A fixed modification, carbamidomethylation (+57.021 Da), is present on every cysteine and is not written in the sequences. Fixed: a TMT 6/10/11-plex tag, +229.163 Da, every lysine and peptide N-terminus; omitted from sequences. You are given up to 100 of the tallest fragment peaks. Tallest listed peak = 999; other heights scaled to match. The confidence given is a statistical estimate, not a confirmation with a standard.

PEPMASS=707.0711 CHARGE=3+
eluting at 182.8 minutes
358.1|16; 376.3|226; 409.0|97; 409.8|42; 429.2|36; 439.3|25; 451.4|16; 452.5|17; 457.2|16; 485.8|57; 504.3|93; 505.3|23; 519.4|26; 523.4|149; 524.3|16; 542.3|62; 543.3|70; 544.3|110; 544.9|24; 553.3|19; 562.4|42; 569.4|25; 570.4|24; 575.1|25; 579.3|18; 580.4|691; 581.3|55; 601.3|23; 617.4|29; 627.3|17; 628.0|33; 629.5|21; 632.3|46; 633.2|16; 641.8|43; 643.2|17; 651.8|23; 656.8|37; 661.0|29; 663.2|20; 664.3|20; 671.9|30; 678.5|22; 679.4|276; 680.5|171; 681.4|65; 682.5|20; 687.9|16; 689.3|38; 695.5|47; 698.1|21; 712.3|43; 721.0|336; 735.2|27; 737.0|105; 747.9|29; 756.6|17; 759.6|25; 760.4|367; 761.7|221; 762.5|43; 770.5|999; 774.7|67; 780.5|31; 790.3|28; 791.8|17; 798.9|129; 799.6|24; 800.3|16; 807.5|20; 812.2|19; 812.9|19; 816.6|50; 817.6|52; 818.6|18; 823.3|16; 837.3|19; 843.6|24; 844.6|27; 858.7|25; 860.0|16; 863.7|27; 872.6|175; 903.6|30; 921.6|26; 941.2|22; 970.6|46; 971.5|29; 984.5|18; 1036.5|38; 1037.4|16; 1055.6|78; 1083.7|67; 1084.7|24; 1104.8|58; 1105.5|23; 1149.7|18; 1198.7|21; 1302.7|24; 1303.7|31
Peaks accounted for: b12++ (770.5), y3 (580.4), b5 (760.4), b11++ (721.0), y4 (679.4), y1 (376.3), b12-H2O++ (761.7), b14++ (872.6), y2 (523.4), b13++ (798.9), b8 (1083.7), b8++ (542.3), b7++ (485.8), y3 iso1 (581.3), b7 (970.6), b4 (632.3), y3-H2O (562.4), y7 (1036.5), y6-H2O (903.6), b7 iso1 (971.5), y6 (921.6), b8 iso1 (1084.7), b9 (1198.7), y5 (807.5), y7 iso1 (1037.4), y2 iso1 (524.3), b4 iso1 (633.2)
Assignment: SAMLQPLLDNQVGFK (0.99)
Modifications: only the fixed ones; Theoretical neutral mass: 2118.1913 Da; Source protein: Proteasome subunit beta type-1 (PSMB1, P20618); Specificity: one end was not made by the enzyme

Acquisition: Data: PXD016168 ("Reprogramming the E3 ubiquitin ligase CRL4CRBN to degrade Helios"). Taxon: Homo sapiens. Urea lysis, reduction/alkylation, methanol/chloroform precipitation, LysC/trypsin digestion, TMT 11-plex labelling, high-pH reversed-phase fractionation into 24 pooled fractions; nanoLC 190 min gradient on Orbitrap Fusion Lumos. Sample details: run type: fraction series; strain: Jurkat; material: cells; health: T-cell acute lymphoblastic leukemia cell line; time: 4 hours; tmt channels: vehicle (DMSO) x3, ALV1 1 µM, ALV2 1 µM; fraction: 3. The protein sample was treated with trypsin for digestion. Spectra from Orbitrap Fusion Lumos, fragmentation method CID. The fragment scans are low resolution (about ±0.5 m/z).